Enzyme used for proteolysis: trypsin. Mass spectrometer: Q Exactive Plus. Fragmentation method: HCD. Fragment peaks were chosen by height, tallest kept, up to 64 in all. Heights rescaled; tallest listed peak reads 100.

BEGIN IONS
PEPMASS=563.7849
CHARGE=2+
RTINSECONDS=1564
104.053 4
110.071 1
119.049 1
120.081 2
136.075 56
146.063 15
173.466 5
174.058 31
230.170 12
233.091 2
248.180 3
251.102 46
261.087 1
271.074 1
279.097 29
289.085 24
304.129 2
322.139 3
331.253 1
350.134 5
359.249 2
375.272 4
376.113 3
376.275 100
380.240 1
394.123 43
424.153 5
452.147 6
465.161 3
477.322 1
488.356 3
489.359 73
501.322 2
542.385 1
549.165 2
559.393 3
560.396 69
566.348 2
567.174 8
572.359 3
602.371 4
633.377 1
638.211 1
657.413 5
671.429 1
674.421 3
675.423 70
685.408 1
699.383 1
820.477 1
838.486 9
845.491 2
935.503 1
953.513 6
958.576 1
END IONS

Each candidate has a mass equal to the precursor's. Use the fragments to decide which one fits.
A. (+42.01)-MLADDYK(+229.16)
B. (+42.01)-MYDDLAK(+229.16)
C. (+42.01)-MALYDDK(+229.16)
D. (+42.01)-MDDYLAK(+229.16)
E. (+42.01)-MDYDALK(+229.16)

(+42.01)-MDYDALK(+229.16), option E. Matching the b and y ions to the spectrum gives 3 for A, 7 for B, 3 for C, 7 for D and 11 for E.

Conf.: near certain, 99%
Ions assigned: 376.275 y1, 489.359 y2, 675.423 y4, 560.396 y3, 136.075 Y immonium, 251.102 internal DY-CO, 394.123 internal DYD, 174.058 b1, 279.097 internal DY, 289.085 b2, 146.063 a1, 230.170 whole tag, 838.486 y5, 567.174 b4, 452.147 b3, 953.513 y6, 350.134 internal YDA, 424.153 a3, 657.413 y4-H2O, 104.053 M immonium, 465.161 internal DYDA, 549.165 b4-H2O, 359.249 y1-NH3, 935.503 y6-H2O, 638.211 b5, 542.385 y3-H2O, 820.477 y5-H2O, 261.087 a2, 271.074 b2-H2O